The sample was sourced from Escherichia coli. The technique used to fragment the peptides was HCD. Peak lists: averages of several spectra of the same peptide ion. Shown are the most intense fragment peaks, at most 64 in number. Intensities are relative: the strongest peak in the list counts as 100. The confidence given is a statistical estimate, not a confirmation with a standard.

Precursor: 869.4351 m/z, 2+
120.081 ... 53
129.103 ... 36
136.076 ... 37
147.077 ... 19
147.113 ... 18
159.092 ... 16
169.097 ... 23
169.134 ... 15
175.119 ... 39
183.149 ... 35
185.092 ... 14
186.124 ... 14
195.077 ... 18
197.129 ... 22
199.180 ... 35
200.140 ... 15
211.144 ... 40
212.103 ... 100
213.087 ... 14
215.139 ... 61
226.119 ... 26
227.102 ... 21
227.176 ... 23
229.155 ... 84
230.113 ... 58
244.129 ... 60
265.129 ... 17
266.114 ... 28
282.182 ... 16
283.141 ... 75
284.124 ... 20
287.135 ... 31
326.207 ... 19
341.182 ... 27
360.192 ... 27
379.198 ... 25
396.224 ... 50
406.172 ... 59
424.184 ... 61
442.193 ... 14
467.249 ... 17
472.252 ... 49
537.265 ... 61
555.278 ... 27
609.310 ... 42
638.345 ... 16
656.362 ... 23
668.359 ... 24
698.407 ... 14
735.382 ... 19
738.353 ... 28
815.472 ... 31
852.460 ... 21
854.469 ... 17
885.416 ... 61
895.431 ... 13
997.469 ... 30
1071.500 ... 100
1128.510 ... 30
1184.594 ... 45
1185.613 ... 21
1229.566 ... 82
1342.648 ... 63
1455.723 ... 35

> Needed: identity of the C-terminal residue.
G = glycine.

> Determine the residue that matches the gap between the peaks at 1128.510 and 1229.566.
The spacing comes out at 101.056. That corresponds to threonine (T), residue mass 101.048.

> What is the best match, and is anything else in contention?
- NPALITMFDRPTFSAG: 99%

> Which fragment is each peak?
147.077: y2, 735.382: y7, 997.469: y9, 1128.510: y10, 1229.566: y11, 1342.648: y12, 1455.723: y13, 212.103: b2, 283.141: b3, 396.224: b4, 195.077: b2-NH3, 265.129: b3-H2O, 266.114: b3-NH3, 379.198: b4-NH3, 282.182: internal PAL, 120.081: imm(F)

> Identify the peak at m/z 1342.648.
m/z 1342.648: y12, the last 12 residues (ITMFDRPTFSAG), charge 1+.